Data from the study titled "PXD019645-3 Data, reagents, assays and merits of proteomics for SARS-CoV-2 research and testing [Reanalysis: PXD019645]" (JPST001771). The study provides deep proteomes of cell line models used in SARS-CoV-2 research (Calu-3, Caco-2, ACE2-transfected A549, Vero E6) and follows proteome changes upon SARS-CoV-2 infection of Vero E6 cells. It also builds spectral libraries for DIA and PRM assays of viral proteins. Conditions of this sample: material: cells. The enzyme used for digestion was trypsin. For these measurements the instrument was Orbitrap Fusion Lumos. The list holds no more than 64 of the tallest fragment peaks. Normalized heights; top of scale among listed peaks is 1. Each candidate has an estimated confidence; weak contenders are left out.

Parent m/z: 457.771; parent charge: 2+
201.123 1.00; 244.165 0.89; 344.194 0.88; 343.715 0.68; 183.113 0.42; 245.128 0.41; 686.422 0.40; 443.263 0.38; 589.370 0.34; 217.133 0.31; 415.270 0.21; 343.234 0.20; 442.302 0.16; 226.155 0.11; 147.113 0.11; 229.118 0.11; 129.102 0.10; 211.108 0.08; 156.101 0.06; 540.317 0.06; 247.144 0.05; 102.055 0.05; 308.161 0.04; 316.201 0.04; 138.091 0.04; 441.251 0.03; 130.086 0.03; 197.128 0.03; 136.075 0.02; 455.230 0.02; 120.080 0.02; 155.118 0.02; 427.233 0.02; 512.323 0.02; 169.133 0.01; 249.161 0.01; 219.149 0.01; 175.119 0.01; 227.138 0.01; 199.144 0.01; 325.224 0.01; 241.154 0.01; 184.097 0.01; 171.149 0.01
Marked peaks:
| m/z | ion |
|---|---|
| 102.055 | a1 |
| 120.080 | Imm-F |
| 129.102 | y1-H2O |
| 130.086 | y1-NH3 |
| 147.113 | y1 |
| 169.133 | internal VP-CO |
| 171.149 | internal VV-CO |
| 197.128 | internal VP |
| 199.144 | internal VV |
| 201.123 | a2 |
| 211.108 | b2-H2O |
| 217.133 | internal PF-CO |
| 219.149 | internal FV-CO |
| 226.155 | y2-H2O |
| 227.138 | y2-NH3 |
| 229.118 | b2 |
| 244.165 | y2 |
| 245.128 | internal PF |
| 247.144 | internal FV |
| 308.161 | b3-H2O |
| 325.224 | y3-H2O |
| 343.234 | y3 |
| 343.715 | y6++ |
| 344.194 | internal VPF |
| 442.302 | y4 |
| 443.263 | internal VPFV |
| 455.230 | b4-H2O |
| 540.317 | internal PFVVP |
| 589.370 | y5 |
| 686.422 | y6 |
Candidate peptides:
1) EVPFVVPK (0.99)
Chemical formula: C45H71N9O11 | Theoretical neutral mass: 913.5273 Da | Share of listed intensity explained: 88% | Backbone bonds with an ion: 6 of 7 | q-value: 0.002 | Measured neutral mass: 913.527 Da